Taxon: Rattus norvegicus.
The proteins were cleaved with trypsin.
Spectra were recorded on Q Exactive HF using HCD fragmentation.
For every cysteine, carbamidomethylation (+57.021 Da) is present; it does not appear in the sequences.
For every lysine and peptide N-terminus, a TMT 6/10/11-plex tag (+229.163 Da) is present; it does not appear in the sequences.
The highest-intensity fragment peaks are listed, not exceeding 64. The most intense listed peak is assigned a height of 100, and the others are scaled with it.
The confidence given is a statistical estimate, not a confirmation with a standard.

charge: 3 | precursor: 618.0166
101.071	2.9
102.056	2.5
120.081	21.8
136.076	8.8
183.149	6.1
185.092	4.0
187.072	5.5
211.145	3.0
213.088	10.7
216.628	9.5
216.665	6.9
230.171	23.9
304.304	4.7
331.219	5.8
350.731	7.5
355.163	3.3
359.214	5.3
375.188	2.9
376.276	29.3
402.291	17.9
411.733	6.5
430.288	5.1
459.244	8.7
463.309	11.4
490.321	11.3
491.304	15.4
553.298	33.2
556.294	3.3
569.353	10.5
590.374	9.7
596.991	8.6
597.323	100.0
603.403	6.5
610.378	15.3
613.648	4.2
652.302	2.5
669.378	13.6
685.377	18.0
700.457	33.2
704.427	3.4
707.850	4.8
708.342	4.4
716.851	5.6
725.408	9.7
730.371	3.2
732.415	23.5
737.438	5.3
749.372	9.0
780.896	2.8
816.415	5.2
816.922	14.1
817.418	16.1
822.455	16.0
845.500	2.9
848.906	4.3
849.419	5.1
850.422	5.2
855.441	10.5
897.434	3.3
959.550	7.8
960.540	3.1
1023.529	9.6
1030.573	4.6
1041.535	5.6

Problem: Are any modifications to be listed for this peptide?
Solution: The answer is no.

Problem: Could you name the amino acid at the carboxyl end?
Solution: Lysine (K)

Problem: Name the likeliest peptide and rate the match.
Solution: EPLYIGGAPDFSK (0.99)

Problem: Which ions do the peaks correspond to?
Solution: 102.06 imm. E, 120.08 imm. F, 136.08 imm. Y, 230.17 whole tag, 331.22 a1, 359.21 b1, 376.28 y1, 411.73 y5(2+), 463.31 y2, 569.35 b3, 610.38 y3, 725.41 y4, 732.42 b4, 822.46 y5, 845.50 b5, 959.55 b7, 1030.57 b8
Likely also present: NDPIGEVSIPLNK [z=3] - 459.24 b2, 490.32 y2, 556.29 b3, 603.40 y3, 669.38 b4, 700.46 y4, 855.44 b6